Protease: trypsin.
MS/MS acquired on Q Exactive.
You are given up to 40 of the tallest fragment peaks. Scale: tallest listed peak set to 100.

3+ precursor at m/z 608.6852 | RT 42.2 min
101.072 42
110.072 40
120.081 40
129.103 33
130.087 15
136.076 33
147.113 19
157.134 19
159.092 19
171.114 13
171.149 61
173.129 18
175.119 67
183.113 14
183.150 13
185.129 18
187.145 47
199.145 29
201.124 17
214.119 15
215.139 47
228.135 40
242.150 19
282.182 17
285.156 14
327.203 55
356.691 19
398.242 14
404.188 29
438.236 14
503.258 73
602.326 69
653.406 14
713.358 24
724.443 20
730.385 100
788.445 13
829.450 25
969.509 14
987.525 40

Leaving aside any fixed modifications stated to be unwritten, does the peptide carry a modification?
No modifications to list.

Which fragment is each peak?
* 175.12 = y1 +R
* 404.19 = y3 +ND
* 503.26 = y4 +V
* 602.33 = y5 +V
* 730.39 = y6 +Q
* 829.45 = y7 +V
* 987.53 = y9 +GT
* 199.15 = b2 +VV
* 327.20 = b3 +Q
* 724.44 = b8
* 713.36 = y6-NH3
* 356.69 = y6-H2O^2
* 969.51 = y9-H2O
* 171.15 = a2
* 157.13 = AL-CO internal
* 171.11 = LG internal
* 173.13 = TV-CO internal
* 183.11 = TV-H2O internal
* 185.13 = AL internal
* 201.12 = TV internal
* 214.12 = VN internal
* 228.14 = VQ internal
* 242.15 = QL internal
* 285.16 = GGVA internal
* 398.24 = VQLG internal
* 101.07 = Imm-Q

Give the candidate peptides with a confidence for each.
VVQLGGVALGTVQVVNDR, 0.99

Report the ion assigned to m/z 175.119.
Ion y1 is the peak at m/z 175.119: the last residue (R), charge 1+.

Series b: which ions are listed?
b2, b3 and b8.